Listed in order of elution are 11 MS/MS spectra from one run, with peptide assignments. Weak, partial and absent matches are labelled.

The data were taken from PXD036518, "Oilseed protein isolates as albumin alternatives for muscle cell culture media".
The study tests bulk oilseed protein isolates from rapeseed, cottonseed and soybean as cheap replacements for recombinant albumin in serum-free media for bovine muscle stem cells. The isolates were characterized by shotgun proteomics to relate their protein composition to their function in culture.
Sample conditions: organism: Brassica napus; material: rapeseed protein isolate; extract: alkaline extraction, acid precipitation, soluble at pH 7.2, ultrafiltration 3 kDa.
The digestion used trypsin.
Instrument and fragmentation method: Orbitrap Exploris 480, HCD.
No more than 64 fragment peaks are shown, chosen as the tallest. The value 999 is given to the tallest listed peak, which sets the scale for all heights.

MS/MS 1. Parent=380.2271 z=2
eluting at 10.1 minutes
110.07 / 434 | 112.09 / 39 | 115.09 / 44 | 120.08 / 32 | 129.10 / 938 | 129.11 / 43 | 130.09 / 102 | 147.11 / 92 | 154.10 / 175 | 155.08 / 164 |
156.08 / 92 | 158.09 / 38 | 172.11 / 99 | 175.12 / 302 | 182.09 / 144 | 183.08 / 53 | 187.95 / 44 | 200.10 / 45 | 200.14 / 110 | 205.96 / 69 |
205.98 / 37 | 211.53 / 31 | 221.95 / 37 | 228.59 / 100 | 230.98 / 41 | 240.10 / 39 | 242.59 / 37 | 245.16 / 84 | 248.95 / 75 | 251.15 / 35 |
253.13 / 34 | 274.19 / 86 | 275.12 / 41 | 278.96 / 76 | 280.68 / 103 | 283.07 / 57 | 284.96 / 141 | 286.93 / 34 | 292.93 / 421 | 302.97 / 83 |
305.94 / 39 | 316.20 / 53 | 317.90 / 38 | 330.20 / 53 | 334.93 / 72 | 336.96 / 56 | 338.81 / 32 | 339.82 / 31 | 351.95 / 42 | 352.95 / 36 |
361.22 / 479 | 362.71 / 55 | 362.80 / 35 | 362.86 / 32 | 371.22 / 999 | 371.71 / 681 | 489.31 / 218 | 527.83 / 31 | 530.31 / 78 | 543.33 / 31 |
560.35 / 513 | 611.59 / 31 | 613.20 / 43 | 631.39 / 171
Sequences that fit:
- QAAKSVR | 99%
Matched intensity: 50%
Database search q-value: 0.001
Neutral mass: 758.440 Da
Order not fixed by the main ion series: none
Peak identities:
112.09	immonium R-NH3
158.09	y1-NH3
172.11	a2
175.12	y1
182.09	b2-H2O
183.08	b2-NH3
200.10	b2
200.14	int AK
245.16	y4²⁺
253.13	b3-H2O
274.19	y2
280.68	y5²⁺
316.20	y6²⁺
361.22	y3
371.22	parent-H2O²⁺
371.71	parent-NH3²⁺
489.31	y4
543.33	y5-NH3
560.35	y5
631.39	y6

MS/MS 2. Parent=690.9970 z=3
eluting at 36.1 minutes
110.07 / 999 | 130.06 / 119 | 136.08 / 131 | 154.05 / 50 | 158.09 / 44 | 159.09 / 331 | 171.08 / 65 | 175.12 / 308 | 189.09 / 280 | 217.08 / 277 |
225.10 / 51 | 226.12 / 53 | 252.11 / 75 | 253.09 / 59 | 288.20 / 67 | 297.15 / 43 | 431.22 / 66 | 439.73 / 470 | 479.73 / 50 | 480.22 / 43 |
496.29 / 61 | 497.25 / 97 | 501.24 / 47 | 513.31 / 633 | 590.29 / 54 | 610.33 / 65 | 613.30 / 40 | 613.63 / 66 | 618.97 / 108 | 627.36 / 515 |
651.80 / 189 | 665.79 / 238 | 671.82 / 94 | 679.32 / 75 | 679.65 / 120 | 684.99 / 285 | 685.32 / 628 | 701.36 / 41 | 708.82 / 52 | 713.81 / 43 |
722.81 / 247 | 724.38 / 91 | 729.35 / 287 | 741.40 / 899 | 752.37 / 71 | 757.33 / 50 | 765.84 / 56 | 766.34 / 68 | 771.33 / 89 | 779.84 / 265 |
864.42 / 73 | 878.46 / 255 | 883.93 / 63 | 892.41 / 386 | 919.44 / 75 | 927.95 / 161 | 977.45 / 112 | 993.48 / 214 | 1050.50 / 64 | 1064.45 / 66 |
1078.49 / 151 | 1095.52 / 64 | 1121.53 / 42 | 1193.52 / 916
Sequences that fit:
- SEAGRVEYWDHNNPQIR | 99%
Matched intensity: 88%
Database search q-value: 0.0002
Neutral mass: 2069.969 Da
Order not fixed by the main ion series: S1-E2, A3-R5, V6-E7, P14-Q15
Peak identities:
110.07	immonium H
136.08	immonium Y
158.09	y1-NH3
159.09	immonium W
175.12	y1
189.09	a2
217.08	b2
225.10	int DH-CO
226.12	int PQ
252.11	int HN
253.09	int DH
288.20	y2
431.22	y7-NH3²⁺
439.73	y7²⁺
496.29	y4-NH3
497.25	y8²⁺
501.24	b5
513.31	y4
590.29	y9²⁺
610.33	y5-NH3
618.97	y15³⁺
627.36	y5
665.79	b11²⁺
671.82	y10²⁺
684.99	parent-H2O³⁺
685.32	parent-NH3³⁺
701.36	a7
713.81	b12-H2O²⁺
722.81	b12²⁺
724.38	y6-NH3
729.35	b7
741.40	y6
771.33	b13-NH3²⁺
779.84	b13²⁺
864.42	a8
878.46	y7
883.93	y14-NH3²⁺
892.41	b8
919.44	y15-NH3²⁺
927.95	y15²⁺
993.48	y8
1050.50	a9
1078.49	b9
1193.52	b10

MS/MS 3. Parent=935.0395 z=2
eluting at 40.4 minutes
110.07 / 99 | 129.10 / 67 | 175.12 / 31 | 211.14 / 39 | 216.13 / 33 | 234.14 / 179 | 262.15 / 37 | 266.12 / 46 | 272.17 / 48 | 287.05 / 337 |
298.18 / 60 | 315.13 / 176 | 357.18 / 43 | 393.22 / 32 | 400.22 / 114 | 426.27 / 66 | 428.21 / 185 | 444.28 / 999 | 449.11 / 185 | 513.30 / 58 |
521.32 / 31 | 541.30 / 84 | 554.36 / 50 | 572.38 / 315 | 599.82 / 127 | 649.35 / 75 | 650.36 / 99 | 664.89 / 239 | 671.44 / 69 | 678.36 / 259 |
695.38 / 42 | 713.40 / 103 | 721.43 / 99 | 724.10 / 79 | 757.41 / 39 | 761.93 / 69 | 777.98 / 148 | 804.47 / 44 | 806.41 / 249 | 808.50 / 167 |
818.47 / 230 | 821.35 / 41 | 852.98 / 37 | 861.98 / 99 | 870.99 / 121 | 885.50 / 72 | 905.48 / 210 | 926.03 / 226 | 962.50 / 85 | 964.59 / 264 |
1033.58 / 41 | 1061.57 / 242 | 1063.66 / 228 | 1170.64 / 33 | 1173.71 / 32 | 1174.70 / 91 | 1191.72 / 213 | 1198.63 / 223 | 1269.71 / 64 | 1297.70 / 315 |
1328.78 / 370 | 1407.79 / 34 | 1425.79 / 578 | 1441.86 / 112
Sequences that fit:
- AGADILHQVGVHVKPISK | 99%
Matched intensity: 88%
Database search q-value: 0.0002
Neutral mass: 1868.064 Da
Order not fixed by the main ion series: A1-D4
Peak identities:
110.07	immonium H
129.10	y1-H2O
211.14	int PI
216.13	y2-H2O
234.14	y2
266.12	int HQ
298.18	int PIS
315.13	b4
357.18	int GADI
393.22	int VGVH
400.22	a5
426.27	y4-H2O
428.21	b5
444.28	y4
513.30	a6
541.30	b6
554.36	y5-H2O
572.38	y5
599.82	b12²⁺
649.35	b13²⁺
650.36	a7
664.89	y12²⁺
671.44	y6
678.36	b7
713.40	b14²⁺
721.43	y13²⁺
761.93	b15²⁺
777.98	y14²⁺
806.41	b8
808.50	y7
818.47	b16²⁺
852.98	b17-H2O²⁺
861.98	b17²⁺
905.48	b9
926.03	parent-H2O²⁺
962.50	b10
964.59	y9
1033.58	a11
1061.57	b11
1063.66	y10
1170.64	a12
1173.71	y11-H2O
1174.70	y11-NH3
1191.72	y11
1198.63	b12
1269.71	a13
1297.70	b13
1328.78	y12
1407.79	b14-H2O
1425.79	b14
1441.86	y13

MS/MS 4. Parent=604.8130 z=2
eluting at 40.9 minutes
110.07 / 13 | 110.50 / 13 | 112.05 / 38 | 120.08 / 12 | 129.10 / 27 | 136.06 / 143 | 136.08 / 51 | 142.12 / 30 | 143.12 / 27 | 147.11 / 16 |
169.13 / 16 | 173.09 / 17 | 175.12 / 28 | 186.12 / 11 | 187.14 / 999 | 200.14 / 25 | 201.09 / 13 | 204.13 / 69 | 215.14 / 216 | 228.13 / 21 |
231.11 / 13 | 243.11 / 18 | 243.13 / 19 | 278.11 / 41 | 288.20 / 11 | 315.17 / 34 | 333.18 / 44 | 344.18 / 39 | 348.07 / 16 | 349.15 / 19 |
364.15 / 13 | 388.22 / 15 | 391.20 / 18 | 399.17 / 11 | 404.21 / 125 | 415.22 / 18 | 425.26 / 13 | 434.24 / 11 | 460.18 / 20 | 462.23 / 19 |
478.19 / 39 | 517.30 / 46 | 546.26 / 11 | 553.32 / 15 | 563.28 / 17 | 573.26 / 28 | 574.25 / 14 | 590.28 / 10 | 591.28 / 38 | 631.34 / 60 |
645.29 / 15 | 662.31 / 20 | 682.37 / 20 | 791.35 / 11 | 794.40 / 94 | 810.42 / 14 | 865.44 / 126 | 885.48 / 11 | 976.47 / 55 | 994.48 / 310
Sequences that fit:
- TIEAYNIAEGK | 99%
Matched intensity: 79%
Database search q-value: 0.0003
Neutral mass: 1207.611 Da
Order not fixed by the main ion series: T1-I2
Peak identities:
129.10	y1-H2O
136.08	immonium Y
147.11	y1
173.09	int EA-CO
186.12	y2-H2O
187.14	a2
200.14	int NI-CO
201.09	int EA
204.13	y2
215.14	b2
228.13	int NI
243.13	int IE
278.11	int YN
315.17	y3-H2O
333.18	y3
344.18	b3
349.15	int AYN
364.15	int EAY
391.20	int YNI
404.21	y4
415.22	b4
462.23	int AYNI
478.19	int EAYN
517.30	y5
631.34	y6
794.40	y7
865.44	y8
976.47	y9-H2O
994.48	y9

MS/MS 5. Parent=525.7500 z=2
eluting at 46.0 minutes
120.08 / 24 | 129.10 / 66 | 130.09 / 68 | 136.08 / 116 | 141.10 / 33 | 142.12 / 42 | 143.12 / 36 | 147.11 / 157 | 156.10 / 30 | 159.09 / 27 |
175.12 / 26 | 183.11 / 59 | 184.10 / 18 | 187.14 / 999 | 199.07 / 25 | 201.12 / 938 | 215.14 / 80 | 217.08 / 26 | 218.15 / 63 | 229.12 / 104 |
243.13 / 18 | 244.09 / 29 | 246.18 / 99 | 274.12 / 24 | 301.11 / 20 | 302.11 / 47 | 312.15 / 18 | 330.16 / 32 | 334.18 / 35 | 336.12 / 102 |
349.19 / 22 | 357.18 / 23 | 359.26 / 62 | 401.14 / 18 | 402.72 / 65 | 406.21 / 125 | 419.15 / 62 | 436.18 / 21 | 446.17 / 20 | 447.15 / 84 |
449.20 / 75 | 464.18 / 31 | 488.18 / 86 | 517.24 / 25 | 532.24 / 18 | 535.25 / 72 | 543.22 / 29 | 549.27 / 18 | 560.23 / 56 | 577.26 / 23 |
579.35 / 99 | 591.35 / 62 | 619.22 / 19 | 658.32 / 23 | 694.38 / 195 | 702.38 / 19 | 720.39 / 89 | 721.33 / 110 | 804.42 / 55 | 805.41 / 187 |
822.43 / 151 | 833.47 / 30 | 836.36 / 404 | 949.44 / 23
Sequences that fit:
- TIDWEGMAK | 99%
Matched intensity: 58%
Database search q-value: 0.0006
Neutral mass: 1049.485 Da
Order not fixed by the main ion series: none
Peak identities:
129.10	y1-H2O
130.09	y1-NH3
147.11	y1
159.09	immonium W
187.14	a2
201.12	y2-NH3
215.14	b2
218.15	y2
274.12	int DW-CO
302.11	int DW
312.15	b3-H2O
330.16	b3
349.19	y3
406.21	y4
488.18	int DWEG
535.25	y5
721.33	y6
836.36	y7
949.44	y8
Probable second peptide in the scan: DLQDGYLVK (2+, m/z 525.78): b2 229.12, y2 246.18, b3 357.18, y3 359.26, y5 579.35, y6 694.38, y7 822.43

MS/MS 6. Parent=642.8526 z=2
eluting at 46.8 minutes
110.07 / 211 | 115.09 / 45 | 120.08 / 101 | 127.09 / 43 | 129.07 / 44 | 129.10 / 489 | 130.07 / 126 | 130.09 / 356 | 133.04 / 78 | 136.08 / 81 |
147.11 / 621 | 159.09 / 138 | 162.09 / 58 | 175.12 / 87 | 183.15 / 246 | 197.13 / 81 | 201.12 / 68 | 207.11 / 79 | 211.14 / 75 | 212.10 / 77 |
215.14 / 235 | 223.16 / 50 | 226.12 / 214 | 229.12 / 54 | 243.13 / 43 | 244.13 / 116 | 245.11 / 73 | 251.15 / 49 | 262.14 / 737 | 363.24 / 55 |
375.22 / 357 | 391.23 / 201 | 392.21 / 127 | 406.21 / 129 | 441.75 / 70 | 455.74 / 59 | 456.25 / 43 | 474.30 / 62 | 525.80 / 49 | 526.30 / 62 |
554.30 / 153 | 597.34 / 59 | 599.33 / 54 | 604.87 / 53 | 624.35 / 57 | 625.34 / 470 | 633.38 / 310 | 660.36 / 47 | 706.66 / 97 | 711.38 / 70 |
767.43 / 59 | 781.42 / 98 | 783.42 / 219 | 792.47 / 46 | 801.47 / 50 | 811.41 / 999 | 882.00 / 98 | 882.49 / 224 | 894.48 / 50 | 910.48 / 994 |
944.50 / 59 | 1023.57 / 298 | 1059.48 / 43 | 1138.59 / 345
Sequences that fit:
- KAFTHPEVIDK | 60%
- DLSRKFYLDK | 10%
Different peptides fit this precursor.
Neutral mass: 1283.691 Da
Peak identities for the first candidate:
110.07	immonium H
120.08	immonium F
129.10	y1-H2O
130.09	y1-NH3
147.11	y1
201.12	int EV-CO
229.12	int EV
244.13	y2-H2O
245.11	y2-NH3
262.14	y2
375.22	y3
406.21	b7²⁺
455.74	b8²⁺
474.30	y4
783.42	a7
811.41	b7
882.49	a8
910.48	b8
1023.57	b9
1138.59	b10

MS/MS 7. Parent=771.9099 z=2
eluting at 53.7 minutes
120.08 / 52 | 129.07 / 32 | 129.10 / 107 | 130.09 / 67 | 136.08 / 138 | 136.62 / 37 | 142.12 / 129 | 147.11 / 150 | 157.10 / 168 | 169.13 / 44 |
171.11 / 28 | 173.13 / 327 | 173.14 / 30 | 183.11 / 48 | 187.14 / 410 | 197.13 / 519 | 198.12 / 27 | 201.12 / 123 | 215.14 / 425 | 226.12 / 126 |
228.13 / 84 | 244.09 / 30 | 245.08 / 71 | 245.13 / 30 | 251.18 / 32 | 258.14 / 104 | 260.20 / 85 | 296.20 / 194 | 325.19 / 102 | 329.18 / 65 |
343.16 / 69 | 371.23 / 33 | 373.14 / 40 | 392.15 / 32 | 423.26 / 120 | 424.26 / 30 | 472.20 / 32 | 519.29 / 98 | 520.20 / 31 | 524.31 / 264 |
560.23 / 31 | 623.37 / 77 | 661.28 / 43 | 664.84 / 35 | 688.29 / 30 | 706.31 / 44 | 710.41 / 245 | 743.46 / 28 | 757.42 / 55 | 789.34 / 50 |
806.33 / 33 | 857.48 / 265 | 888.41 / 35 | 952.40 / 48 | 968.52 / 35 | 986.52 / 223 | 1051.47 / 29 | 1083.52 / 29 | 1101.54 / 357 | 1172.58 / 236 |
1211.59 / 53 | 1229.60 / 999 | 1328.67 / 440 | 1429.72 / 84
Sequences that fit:
- ITVGADEFSVTYIK | 99%
Matched intensity: 85%
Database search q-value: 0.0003
Neutral mass: 1541.805 Da
Order not fixed by the main ion series: none
Peak identities:
120.08	immonium F
129.07	int GA
129.10	y1-H2O
130.09	y1-NH3
136.08	immonium Y
147.11	y1
157.10	int VG
173.13	int TV-CO
183.11	int TV-H2O
187.14	a2
197.13	b2-H2O
201.12	int TV
215.14	b2
228.13	int VGA
244.09	int GAD
245.08	int DE
258.14	int TVG
260.20	y2
296.20	b3-H2O
329.18	int TVGA
343.16	int VGAD
371.23	b4
373.14	int GADE
392.15	int DEF
423.26	y3
424.26	b5-H2O
524.31	y4
623.37	y5
664.84	y12²⁺
710.41	y6
857.48	y7
968.52	y8-H2O
986.52	y8
1101.54	y9
1172.58	y10
1211.59	y11-H2O
1229.60	y11
1328.67	y12
1429.72	y13

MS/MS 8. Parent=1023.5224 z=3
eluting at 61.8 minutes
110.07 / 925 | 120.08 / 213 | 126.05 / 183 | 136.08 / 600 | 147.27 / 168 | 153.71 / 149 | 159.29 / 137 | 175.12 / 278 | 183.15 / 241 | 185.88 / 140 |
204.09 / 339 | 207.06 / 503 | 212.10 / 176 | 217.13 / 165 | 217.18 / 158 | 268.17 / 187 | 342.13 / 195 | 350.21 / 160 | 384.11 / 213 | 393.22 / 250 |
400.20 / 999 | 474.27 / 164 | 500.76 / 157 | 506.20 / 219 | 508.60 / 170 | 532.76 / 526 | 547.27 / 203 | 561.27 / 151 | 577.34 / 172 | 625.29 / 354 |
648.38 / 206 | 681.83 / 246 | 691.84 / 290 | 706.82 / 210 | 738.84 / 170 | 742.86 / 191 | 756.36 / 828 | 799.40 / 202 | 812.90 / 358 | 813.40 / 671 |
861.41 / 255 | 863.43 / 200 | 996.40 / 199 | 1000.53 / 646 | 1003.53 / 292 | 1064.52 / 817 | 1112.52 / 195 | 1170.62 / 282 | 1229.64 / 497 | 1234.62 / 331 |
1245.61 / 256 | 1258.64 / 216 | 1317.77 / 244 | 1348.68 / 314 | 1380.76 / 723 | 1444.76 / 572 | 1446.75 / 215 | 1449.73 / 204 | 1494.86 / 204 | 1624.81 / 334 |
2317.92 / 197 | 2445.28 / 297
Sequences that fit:
- VYHFWQVDLGHELPIGLPNIM(ox)M(ox)AVTR | 90%
Matched intensity: 49%
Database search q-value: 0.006
Neutral mass: 3067.545 Da
Order not fixed by the main ion series: V1-H3, W5-Q6, V7-G10, P14-I15, G16-L17, P18-T25
Peak identities:
110.07	immonium H
120.08	immonium F
136.08	immonium Y
175.12	y1
212.10	int PN
268.17	int PIG
400.20	b3
500.76	y9-CH4SO²⁺
532.76	y9²⁺
547.27	b4
691.84	b11²⁺
756.36	b12²⁺
812.90	b13²⁺
813.40	b13²⁺+i
861.41	b6
1000.53	y9-CH4SO
1064.52	y9
1170.62	y11-CH4SO
1234.62	y11
1245.61	b10
1444.76	y13

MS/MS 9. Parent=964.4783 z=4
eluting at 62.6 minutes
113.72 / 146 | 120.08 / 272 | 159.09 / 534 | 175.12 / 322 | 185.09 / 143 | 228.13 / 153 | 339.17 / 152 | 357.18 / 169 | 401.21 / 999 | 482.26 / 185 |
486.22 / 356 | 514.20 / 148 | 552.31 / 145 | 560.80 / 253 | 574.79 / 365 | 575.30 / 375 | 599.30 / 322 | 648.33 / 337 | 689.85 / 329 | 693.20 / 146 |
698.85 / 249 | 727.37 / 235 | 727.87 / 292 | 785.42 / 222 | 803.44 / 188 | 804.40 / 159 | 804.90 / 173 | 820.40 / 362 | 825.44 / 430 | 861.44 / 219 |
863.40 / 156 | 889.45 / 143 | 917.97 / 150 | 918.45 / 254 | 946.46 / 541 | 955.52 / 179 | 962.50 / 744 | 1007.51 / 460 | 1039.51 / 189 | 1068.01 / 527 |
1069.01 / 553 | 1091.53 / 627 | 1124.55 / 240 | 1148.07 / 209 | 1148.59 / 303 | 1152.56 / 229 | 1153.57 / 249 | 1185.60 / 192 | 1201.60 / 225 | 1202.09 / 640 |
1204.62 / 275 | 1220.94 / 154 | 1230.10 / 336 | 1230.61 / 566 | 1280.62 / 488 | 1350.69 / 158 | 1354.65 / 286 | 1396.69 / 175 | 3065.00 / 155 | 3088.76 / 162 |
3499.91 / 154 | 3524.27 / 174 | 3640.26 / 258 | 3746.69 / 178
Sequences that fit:
- TIERPIDHWFTGPGLGWGYDEFVPLADLRDPER | 90%
Matched intensity: 55%
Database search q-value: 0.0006
Neutral mass: 3853.884 Da
Order not fixed by the main ion series: T1-D7, P13-G14, G18-D27, L28-D30, P31-E32
Peak identities:
120.08	immonium F
159.09	immonium W
175.12	y1
228.13	int GLG
401.21	y3
574.79	b9²⁺
575.30	b9²⁺+i
648.33	b10²⁺
689.85	b11-H2O²⁺
698.85	b11²⁺
727.37	b12²⁺
727.87	b12²⁺+i
785.42	y6
804.40	b14²⁺
804.90	b14²⁺+i
820.40	y22³⁺
825.44	b7
889.45	b16²⁺
946.46	y16²⁺
962.50	b8
1039.51	y17²⁺
1068.01	y18²⁺
1124.55	y19²⁺
1148.59	b9
1201.60	y21²⁺
1230.10	y22²⁺
1230.61	y22²⁺+i
1280.62	y23²⁺
1396.69	b11

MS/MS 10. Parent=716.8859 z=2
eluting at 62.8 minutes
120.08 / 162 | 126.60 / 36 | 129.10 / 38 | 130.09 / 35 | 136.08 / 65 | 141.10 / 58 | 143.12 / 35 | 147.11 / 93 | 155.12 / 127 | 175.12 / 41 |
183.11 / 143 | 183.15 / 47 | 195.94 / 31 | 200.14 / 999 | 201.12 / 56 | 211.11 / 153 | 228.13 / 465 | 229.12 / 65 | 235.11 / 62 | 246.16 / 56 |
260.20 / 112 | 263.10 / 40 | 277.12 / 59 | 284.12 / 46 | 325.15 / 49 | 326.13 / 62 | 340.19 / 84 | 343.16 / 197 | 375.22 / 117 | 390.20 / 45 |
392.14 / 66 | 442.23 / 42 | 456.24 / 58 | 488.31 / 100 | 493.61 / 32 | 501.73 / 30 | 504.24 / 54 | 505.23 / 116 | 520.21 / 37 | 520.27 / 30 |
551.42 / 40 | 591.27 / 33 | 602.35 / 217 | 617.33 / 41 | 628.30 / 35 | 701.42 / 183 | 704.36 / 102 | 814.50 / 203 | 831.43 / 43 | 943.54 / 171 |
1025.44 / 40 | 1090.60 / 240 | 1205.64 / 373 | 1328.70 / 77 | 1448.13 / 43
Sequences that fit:
- NLDFELVNIDLK | 99%
Matched intensity: 77%
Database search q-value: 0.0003
Neutral mass: 1431.757 Da
Order not fixed by the main ion series: N1-L2
Peak identities:
120.08	immonium F
129.10	y1-H2O
130.09	y1-NH3
147.11	y1
200.14	a2
201.12	int LD-CO
211.11	b2-NH3
228.13	b2
229.12	int LD
235.11	int DF-CO
260.20	y2
263.10	int DF
277.12	int FE
325.15	b3-H2O
326.13	b3-NH3
343.16	b3
375.22	y3
390.20	int FEL
392.14	int DFE
442.23	int VNID
456.24	int ELVN
488.31	y4
505.23	int LDFE
602.35	y5
701.42	y6
814.50	y7
943.54	y8
1090.60	y9
1205.64	y10

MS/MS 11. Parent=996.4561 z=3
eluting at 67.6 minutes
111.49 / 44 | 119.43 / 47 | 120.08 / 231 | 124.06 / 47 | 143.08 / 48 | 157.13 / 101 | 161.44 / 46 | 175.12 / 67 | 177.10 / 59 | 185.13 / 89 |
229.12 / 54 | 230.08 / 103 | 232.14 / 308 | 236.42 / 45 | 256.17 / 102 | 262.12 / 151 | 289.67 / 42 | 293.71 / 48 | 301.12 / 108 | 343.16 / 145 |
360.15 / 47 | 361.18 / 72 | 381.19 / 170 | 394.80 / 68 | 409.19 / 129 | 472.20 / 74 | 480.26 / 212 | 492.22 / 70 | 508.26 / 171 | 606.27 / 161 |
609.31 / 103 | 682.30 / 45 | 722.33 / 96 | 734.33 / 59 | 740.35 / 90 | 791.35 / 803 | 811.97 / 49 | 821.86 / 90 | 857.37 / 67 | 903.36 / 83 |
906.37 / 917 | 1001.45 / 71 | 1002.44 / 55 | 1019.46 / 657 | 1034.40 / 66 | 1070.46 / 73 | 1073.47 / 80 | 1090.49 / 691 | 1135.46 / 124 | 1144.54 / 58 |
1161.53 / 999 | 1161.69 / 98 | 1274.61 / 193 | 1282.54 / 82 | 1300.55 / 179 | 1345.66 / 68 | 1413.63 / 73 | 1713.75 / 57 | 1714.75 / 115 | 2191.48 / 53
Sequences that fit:
- GFGFVTMSNETELNDAIAALDGQNMEGR | 99%
Matched intensity: 87%
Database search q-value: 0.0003
Neutral mass: 2986.346 Da
Order not fixed by the main ion series: G1-G3, S8-E10, T11-E12, N14-D15
Peak identities:
120.08	immonium F
143.08	int AA
157.13	int AI-CO
175.12	y1
177.10	a2
185.13	int AI
229.12	int LD
230.08	int ND
232.14	y2
256.17	int AIA
262.12	b3
301.12	int NDA
343.16	int LND
361.18	y3
381.19	a4
409.19	b4
472.20	int ELND
480.26	a5
492.22	y4
508.26	b5
606.27	y5
609.31	b6
722.33	b7-H2O
734.33	y6
740.35	b7
791.35	y7
906.37	y8
1001.45	y9-H2O
1019.46	y9
1070.46	b10
1073.47	y10-NH3
1090.49	y10
1161.53	y11
1274.61	y12
1282.54	b12-H2O
1300.55	b12
1345.66	y13
1413.63	b13
1713.75	b16
1714.75	b16+i